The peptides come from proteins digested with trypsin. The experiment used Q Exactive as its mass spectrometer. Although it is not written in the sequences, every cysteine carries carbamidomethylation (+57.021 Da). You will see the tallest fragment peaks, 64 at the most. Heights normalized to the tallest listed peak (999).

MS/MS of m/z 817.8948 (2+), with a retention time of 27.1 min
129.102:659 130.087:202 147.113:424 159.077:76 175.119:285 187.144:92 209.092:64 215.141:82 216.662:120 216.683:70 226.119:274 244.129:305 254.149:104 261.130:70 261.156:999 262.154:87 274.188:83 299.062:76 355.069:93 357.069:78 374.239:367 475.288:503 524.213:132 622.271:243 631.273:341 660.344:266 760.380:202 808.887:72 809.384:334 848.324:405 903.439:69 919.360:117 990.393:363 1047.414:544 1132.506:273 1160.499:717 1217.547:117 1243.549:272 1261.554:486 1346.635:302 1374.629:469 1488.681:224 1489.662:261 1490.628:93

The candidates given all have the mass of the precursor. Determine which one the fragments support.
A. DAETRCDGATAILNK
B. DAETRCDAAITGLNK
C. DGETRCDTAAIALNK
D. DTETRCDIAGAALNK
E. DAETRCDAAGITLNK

E, DAETRCDAAGITLNK.

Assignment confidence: secure
Assignments: 129.102 [y1-18], 130.087 [y1-17], 147.113 [y1], 159.077 [a2], 187.144 [internal-IT-28], 215.141 [internal-IT], 244.129 [y2-17], 261.156 [y2], 374.239 [y3], 475.288 [y4], 524.213 [b10^2], 622.271 [b12-18^2], 631.273 [b12^2], 660.344 [y12^2], 760.380 [y14^2], 808.887 [p-18^2], 809.384 [p-17^2], 848.324 [b7], 919.360 [b8], 990.393 [b9], 1047.414 [b10], 1132.506 [a11], 1160.499 [b11], 1243.549 [b12-18], 1261.554 [b12], 1346.635 [a13], 1374.629 [b13], 1488.681 [b14]